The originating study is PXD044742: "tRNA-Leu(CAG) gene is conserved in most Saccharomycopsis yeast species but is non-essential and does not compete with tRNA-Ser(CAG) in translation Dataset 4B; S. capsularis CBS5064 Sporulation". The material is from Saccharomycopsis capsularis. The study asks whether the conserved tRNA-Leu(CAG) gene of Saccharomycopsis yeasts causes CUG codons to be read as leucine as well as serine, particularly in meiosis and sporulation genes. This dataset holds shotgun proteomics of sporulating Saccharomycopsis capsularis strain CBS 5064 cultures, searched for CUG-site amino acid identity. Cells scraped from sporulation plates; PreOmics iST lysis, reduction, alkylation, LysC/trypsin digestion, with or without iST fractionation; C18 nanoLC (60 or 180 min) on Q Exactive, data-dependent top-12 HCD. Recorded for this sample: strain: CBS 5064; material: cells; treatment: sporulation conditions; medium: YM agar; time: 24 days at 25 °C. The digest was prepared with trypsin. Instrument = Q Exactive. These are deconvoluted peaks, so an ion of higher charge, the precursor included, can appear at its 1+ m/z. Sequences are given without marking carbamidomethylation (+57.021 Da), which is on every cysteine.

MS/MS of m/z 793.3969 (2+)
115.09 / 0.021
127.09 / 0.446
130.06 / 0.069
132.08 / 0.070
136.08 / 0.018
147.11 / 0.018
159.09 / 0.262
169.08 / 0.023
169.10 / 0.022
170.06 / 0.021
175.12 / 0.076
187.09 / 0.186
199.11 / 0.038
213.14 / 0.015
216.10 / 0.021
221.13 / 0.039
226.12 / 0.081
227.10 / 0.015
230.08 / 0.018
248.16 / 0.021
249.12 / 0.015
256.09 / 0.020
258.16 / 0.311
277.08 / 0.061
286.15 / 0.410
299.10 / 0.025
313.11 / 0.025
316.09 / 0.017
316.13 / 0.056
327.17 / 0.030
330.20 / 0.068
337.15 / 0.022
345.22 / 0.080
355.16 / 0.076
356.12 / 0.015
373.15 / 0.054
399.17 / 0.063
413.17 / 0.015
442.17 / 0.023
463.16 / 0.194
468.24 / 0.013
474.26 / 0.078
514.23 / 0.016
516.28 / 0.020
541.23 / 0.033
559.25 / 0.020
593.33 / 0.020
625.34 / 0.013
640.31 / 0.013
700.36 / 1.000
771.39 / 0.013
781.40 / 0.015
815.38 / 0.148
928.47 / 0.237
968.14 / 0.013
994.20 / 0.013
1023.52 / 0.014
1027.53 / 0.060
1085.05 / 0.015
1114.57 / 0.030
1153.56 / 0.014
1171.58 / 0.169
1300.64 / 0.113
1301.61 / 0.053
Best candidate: VWEGSVLDPEEGIR (prob. 0.99)
Formula: C70H108N18O24
Calculated monoisotopic mass: 1584.7784 Da
Explained intensity: 62%
Bond coverage: 10 of 13
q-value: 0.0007
Termini: one end was not made by the enzyme
Labelled peaks:
ion	m/z
Imm-W	159.09
y1	175.12
int(PE-CO)	199.11
int(PE)	227.10
a2	258.16
b2	286.15
int(WE)	316.13
y3	345.22
int(WEG)	373.15
int(PEEG)	413.17
y4	474.26
b5-H2O	541.23
b5	559.25
b6-H2O	640.31
y6	700.36
y7	815.38
y8	928.47
y9	1027.53
y10	1114.57
y11-H2O	1153.56
y11	1171.58
y12	1300.64